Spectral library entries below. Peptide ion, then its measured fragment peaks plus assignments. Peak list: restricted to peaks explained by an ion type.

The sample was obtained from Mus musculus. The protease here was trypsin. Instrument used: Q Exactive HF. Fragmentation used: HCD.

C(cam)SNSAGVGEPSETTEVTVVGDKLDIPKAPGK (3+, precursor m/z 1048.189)
1. mz[1636.952] = 89 <y16+>
2. mz[1537.892] = 235 <y15+>
3. mz[1436.852] = 117 <y14+>
4. mz[1391.230] = 82 <y28++>
5. mz[1347.714] = 149 <y27++>
6. mz[1337.778] = 319 <y13+>
7. mz[1312.195] = 342 <y26++>
8. mz[1283.675] = 88 <y25++>
9. mz[1238.716] = 376 <y12+>
10. mz[1234.649] = 999 <y24++ isotope>
11. mz[1234.155] = 581 <y24++>
12. mz[1225.636] = 105 <y24-NH3++>
13. mz[1181.685] = 79 <y11+>
14. mz[1141.122] = 743 <y22++>
15. mz[1132.613] = 87 <y22-NH3++>
16. mz[1084.065] = 72 <y21-NH3++>
17. mz[1066.662] = 210 <y10+>
18. mz[862.336] = 121 <b9+>
19. mz[845.311] = 137 <b9-NH3+>
20. mz[844.327] = 119 <b9-H2O+>
21. mz[825.479] = 88 <y8+>
22. mz[710.454] = 332 <y7+>
23. mz[676.270] = 156 <b7+>
24. mz[659.244] = 328 <b7-NH3+>
25. mz[658.265] = 145 <b7-H2O+>
26. mz[648.276] = 93 <a7+>
27. mz[597.371] = 840 <y6+>
28. mz[577.201] = 106 <b6+>
29. mz[560.177] = 167 <b6-NH3+>
30. mz[559.194] = 73 <b6-H2O+>
31. mz[520.183] = 109 <b5+>
32. mz[502.170] = 161 <b5-H2O+>
33. mz[449.145] = 221 <b4+>
34. mz[431.135] = 129 <b4-H2O+>
35. mz[372.223] = 327 <y4+>
36. mz[362.112] = 265 <b3+>
37. mz[344.103] = 96 <b3-H2O+>
38. mz[301.186] = 681 <y3+>
39. mz[248.069] = 232 <b2+>
40. mz[226.155] = 80 <internal PK>
Conf.: confident, 99%

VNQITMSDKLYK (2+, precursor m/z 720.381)
1. mz[1226.650] = 99 <y10+>
2. mz[1209.608] = 93 <y10-NH3+>
3. mz[1098.582] = 430 <y9+>
4. mz[985.501] = 999 <y8+>
5. mz[967.490] = 76 <y8-H2O+>
6. mz[884.453] = 214 <y7+>
7. mz[753.414] = 240 <y6+>
8. mz[670.848] = 87 <y11++>
9. mz[666.380] = 63 <y5+>
10. mz[605.316] = 181 <y10-NH3++>
11. mz[604.817] = 87 <y10-H2O++>
12. mz[551.353] = 131 <y4+>
13. mz[423.259] = 74 <y3+>
14. mz[356.191] = 60 <internal NQI>
15. mz[342.176] = 660 <b3+>
16. mz[325.150] = 121 <b3-NH3+>
17. mz[310.175] = 163 <y2+>
18. mz[243.108] = 265 <internal NQ>
19. mz[214.118] = 331 <b2+>
20. mz[197.092] = 83 <b2-NH3+>
21. mz[147.112] = 289 <y1+>
22. mz[136.076] = 185 <immonium Y>
23. mz[130.086] = 159 <y1-NH3+>
24. mz[129.102] = 690 <y1-H2O+>
25. mz[104.053] = 79 <immonium M>
26. mz[101.071] = 364 <immonium Q>
Conf.: confident, 99%

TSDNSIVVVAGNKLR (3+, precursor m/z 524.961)
1. mz[1068.688] = 84 <y10+>
2. mz[955.605] = 876 <y9+>
3. mz[856.536] = 948 <y8+>
4. mz[757.467] = 999 <y7+>
5. mz[736.419] = 84 <y14++>
6. mz[693.403] = 104 <y13++ isotope>
7. mz[692.900] = 85 <y13++>
8. mz[658.399] = 936 <y6+>
9. mz[641.373] = 62 <y6-NH3+>
10. mz[635.383] = 63 <y12++>
11. mz[587.362] = 539 <y5+>
12. mz[578.365] = 88 <y11++>
13. mz[534.849] = 72 <y10++>
14. mz[478.306] = 179 <y9++>
15. mz[430.192] = 80 <internal DNSI>
16. mz[428.771] = 140 <y8++>
17. mz[404.143] = 67 <internal SDNS>
18. mz[379.237] = 177 <y7++>
19. mz[329.703] = 144 <y6++>
20. mz[317.109] = 199 <internal SDN>
21. mz[315.165] = 133 <internal NSI>
22. mz[300.192] = 76 <internal SIV>
23. mz[299.098] = 233 <internal SDN-H2O>
24. mz[297.155] = 59 <internal NSI-H2O>
25. mz[288.202] = 63 <y2+>
26. mz[286.102] = 92 <b3-H2O+>
27. mz[230.077] = 125 <internal DN>
28. mz[213.160] = 83 <internal IV>
29. mz[203.066] = 64 <internal SD>
30. mz[202.082] = 100 <internal NS>
31. mz[201.123] = 103 <internal SI>
32. mz[199.144] = 106 <internal VV>
33. mz[189.087] = 235 <b2+>
34. mz[185.165] = 113 <internal IV-CO>
35. mz[175.119] = 229 <y1+>
36. mz[173.128] = 90 <internal SI-CO>
37. mz[171.149] = 131 <internal VV-CO>
38. mz[171.076] = 100 <b2-H2O+>
39. mz[161.092] = 580 <a2+>
Conf.: confident, 99%

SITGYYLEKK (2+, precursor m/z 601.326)
1. mz[1001.530] = 410 <y8+>
2. mz[900.481] = 166 <y7+>
3. mz[843.460] = 58 <y6+>
4. mz[680.399] = 99 <y5+>
5. mz[592.318] = 26 <precursor-H2O++>
6. mz[557.813] = 18 <y9++>
7. mz[517.336] = 51 <y4+>
8. mz[504.246] = 23 <b5-H2O+>
9. mz[501.268] = 137 <y8++>
10. mz[492.265] = 19 <y8-H2O++>
11. mz[485.204] = 25 <internal TGYY>
12. mz[422.237] = 21 <y6++>
13. mz[406.197] = 19 <internal YLE>
14. mz[404.252] = 45 <y3+>
15. mz[386.241] = 33 <y3-H2O+>
16. mz[371.228] = 18 <internal LEK>
17. mz[341.184] = 21 <b4-H2O+>
18. mz[322.138] = 64 <internal TGY>
19. mz[304.129] = 26 <internal TGY-H2O>
20. mz[302.170] = 30 <b3+>
21. mz[275.207] = 106 <y2+>
22. mz[258.145] = 24 <internal EK>
23. mz[243.133] = 17 <internal LE>
24. mz[240.134] = 41 <internal EK-H2O>
25. mz[201.123] = 254 <b2+>
26. mz[173.128] = 999 <a2+>
27. mz[159.076] = 37 <internal TG>
28. mz[147.112] = 84 <y1+>
29. mz[136.076] = 116 <immonium Y>
30. mz[130.086] = 40 <y1-NH3+>
31. mz[129.102] = 207 <y1-H2O+>
32. mz[102.055] = 24 <immonium E>
33. mz[86.097] = 203 <immonium L/I>
34. mz[84.081] = 90 <immonium K-NH3>
35. mz[84.045] = 31 <immonium E-H2O>
Conf.: confident, 99%